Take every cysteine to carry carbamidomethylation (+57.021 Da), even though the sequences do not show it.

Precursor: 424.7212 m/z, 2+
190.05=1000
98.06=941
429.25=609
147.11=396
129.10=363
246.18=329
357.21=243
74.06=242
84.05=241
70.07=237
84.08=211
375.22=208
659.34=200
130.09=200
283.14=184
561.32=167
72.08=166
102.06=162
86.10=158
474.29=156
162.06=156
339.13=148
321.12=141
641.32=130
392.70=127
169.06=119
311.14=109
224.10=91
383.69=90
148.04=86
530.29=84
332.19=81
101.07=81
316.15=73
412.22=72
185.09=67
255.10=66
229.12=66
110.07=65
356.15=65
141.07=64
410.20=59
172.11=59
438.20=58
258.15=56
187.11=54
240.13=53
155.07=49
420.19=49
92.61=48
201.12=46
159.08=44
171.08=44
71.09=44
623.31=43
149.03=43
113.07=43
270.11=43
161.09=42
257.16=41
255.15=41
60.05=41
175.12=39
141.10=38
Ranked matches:
  EGTSVEVK, probability 99%
Modified residues: none
Elemental formula: C35H61N9O15
Mass error: -1.0 ppm
Bonds covered: 5 of 7
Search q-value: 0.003
Protein match: AHNAK nucleoprotein (AHNAK, A0A671VWS5)
Taxon: Sparus aurata
Measured neutral mass: 847.428 Da
Stretches of unproven order: E1-T3
Ions assigned: S immonium 60.05, V immonium 72.08, T immonium 74.06, E-H2O immonium 84.05, K-NH3 immonium 84.08, a1 102.06, y1-H2O 129.10, y1-NH3 130.09, y1 147.11, a2 159.08, b2-H2O 169.06, y2 246.18, b3-H2O 270.11, internal SVE 316.15, y3-H2O 357.21, y3 375.22, y4 474.29, y5 561.32

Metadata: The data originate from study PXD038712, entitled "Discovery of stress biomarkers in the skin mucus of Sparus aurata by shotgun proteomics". The sample was prepared from Sparus aurata. Sample conditions: material: skin mucus; treatment: hypoxia. Digestion was done with trypsin. Spectra from Q Exactive.